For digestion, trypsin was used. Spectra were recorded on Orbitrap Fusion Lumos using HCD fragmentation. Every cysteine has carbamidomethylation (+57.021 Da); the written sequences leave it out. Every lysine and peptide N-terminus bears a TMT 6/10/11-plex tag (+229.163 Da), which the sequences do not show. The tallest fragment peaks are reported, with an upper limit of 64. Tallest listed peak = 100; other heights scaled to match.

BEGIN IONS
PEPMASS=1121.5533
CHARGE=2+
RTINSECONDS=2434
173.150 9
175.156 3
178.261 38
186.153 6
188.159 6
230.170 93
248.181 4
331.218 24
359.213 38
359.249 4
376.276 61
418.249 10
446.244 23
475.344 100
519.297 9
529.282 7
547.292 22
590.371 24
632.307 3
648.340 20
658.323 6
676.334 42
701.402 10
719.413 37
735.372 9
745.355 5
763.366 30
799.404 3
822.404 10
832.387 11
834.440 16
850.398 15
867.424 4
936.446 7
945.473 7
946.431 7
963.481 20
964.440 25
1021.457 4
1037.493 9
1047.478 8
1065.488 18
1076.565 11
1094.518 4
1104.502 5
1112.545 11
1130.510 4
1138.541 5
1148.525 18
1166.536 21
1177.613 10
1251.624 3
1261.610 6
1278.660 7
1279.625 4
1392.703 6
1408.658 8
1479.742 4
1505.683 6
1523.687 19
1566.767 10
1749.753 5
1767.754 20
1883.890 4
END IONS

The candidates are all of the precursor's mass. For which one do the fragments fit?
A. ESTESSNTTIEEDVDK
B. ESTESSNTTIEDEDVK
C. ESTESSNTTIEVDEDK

Pick B, ESTESSNTTIEDEDVK. Ion types: b and y; matched: 22 for A, 26 for B and 22 for C.

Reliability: very strong, 99%
Interpreted peaks:
m/z 376.276: y1
m/z 475.344: y2
m/z 590.371: y3
m/z 719.413: y4
m/z 834.440: y5
m/z 963.481: y6
m/z 1076.565: y7
m/z 1177.613: y8
m/z 1278.660: y9
m/z 1392.703: y10
m/z 1479.742: y11
m/z 1566.767: y12
m/z 1883.890: y15
m/z 359.213: b1
m/z 446.244: b2
m/z 547.292: b3
m/z 676.334: b4
m/z 763.366: b5
m/z 850.398: b6
m/z 964.440: b7
m/z 1065.488: b8
m/z 1166.536: b9
m/z 1279.625: b10
m/z 1408.658: b11
m/z 1523.687: b12
m/z 1767.754: b14
m/z 359.249: y1-NH3
m/z 701.402: y4-H2O
m/z 945.473: y6-H2O
m/z 529.282: b3-H2O
m/z 658.323: b4-H2O
m/z 745.355: b5-H2O
m/z 832.387: b6-H2O
m/z 946.431: b7-H2O
m/z 1047.478: b8-H2O
m/z 1148.525: b9-H2O
m/z 1261.610: b10-H2O
m/z 1505.683: b12-H2O
m/z 1749.753: b14-H2O
m/z 331.218: a1
m/z 418.249: a2
m/z 519.297: a3
m/z 648.340: a4
m/z 735.372: a5
m/z 822.404: a6
m/z 936.446: a7
m/z 1037.493: a8
m/z 1138.541: a9
m/z 1251.624: a10
m/z 1112.545: prec-H2O++
m/z 230.170: whole tag